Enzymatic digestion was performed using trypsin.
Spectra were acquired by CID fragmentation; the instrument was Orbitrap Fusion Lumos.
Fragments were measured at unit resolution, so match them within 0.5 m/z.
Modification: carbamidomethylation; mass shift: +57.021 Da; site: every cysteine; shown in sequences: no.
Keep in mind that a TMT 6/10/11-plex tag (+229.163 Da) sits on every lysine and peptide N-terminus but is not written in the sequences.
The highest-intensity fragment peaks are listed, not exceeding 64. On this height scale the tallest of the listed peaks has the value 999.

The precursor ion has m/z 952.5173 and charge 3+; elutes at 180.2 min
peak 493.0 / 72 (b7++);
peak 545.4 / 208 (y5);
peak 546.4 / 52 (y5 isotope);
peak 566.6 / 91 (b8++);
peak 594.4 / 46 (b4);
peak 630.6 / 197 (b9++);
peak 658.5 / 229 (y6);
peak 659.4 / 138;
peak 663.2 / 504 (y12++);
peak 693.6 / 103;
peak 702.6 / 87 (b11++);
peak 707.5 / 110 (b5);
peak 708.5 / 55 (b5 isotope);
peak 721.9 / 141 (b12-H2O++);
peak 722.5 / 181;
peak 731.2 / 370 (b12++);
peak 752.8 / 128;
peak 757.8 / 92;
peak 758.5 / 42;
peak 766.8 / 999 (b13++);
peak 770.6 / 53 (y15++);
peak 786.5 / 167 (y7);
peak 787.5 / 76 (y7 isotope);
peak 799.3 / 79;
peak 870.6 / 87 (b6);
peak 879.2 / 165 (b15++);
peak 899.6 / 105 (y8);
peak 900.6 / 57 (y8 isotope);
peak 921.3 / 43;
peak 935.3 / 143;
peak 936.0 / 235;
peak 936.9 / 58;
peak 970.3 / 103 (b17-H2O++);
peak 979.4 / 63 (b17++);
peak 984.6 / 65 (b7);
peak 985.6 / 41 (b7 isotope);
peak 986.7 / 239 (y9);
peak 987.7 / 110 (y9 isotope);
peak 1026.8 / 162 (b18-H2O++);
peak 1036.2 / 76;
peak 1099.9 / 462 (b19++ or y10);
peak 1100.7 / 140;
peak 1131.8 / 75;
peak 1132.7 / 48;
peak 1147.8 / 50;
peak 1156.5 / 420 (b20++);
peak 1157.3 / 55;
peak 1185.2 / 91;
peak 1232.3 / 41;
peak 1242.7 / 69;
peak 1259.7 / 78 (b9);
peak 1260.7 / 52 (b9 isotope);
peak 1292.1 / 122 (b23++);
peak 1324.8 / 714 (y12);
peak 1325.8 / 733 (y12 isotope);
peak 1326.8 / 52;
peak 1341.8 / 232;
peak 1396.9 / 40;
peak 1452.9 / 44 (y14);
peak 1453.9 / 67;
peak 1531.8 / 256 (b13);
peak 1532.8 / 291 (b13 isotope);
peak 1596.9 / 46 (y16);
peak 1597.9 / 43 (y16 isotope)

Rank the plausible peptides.
HGVAIYNFQGSGAPQLSLQIGDVVR (0.99)